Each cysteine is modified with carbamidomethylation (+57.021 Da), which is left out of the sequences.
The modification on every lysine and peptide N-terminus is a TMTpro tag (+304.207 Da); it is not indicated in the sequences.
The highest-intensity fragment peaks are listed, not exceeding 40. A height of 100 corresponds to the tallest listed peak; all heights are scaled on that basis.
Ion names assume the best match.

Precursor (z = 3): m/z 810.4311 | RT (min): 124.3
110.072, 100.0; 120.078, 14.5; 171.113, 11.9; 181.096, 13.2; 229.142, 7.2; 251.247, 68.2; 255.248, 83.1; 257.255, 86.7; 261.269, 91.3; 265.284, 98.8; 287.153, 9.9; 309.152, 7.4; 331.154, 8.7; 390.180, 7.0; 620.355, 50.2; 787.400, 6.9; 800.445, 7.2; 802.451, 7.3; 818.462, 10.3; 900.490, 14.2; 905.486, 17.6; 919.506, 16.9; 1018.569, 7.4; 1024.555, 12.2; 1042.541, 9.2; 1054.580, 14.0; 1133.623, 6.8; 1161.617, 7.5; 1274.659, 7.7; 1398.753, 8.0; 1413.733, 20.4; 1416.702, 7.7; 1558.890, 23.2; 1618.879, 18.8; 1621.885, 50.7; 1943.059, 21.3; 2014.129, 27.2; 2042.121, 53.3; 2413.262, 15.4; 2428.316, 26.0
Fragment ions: {"y6": 787.400, "y7 +I": 900.490, "y10 +CTI": 1274.659, "b5": 905.486, "b6 +H": 1042.541, "b9 +LCT": 1416.702, "imm. H": 110.072}
Call: EQLTEHLCTIIQQNELR
Reliability: 90%
Other contenders: none
Modified residues: only the fixed ones
Elemental formula: C97[13C]7H174N28[15N]2O34S
Monoisotopic mass: 2428.2705 Da
Mass error: +0.4 ppm
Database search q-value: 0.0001
Neutral mass: 2428.271 Da
Order not shown by the fragments: E1-E5, C8-T9, Q12-R17

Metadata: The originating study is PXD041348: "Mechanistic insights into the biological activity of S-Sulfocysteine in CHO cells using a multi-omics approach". The biological source of the sample is Cricetulus griseus. Experimental condition: run type: fraction series; strain: CHO-K1 GS; material: cells; extract: tryptic peptides, high pH reversed-phase fraction; fraction: fraction 3. Cleaved with trypsin. Spectrometer: timsTOF Pro.